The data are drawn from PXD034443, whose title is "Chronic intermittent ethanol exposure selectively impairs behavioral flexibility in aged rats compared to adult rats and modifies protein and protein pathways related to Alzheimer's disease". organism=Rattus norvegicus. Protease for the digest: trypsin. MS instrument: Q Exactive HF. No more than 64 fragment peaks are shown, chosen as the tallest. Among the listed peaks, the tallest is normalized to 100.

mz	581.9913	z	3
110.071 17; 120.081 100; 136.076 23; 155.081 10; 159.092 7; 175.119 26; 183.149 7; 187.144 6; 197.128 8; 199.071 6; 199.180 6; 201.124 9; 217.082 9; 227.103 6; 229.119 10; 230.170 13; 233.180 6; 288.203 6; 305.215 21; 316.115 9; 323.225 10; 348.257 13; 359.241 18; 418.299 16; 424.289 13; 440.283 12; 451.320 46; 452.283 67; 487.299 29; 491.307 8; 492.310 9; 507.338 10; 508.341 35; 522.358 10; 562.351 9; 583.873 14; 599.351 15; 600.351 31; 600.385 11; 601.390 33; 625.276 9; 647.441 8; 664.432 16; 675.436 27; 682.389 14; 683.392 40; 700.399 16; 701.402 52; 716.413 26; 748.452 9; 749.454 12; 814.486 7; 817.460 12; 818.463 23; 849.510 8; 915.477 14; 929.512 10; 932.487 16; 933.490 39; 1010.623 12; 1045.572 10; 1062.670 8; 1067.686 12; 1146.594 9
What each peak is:
y1 +R 175.119
y2 +L 288.203
y3 +A 359.241
y4 +Q 487.299
y5 +L 600.385
b1 +[+304.2071]-F 452.283
b2 +F 599.351
b3 +T 700.399
b3-H2O 682.389
a1 424.289
imm(F) 120.081
cleaved tag 305.215
Interpretation: [+304.2071]-FFTLDTDLQALR
Chance of being right: 0.99
Alternatives: n/a
Modified residues: a TMTpro tag on the N-terminus
Chemical formula: C74[13C]7H127N17[15N]2O23
Calculated monoisotopic mass: 1742.9528 Da
Mass error: -0.4 ppm
Taxon: Rattus norvegicus
Neutral mass: 1742.952 Da
Order not fixed by the main ion series: L4-D7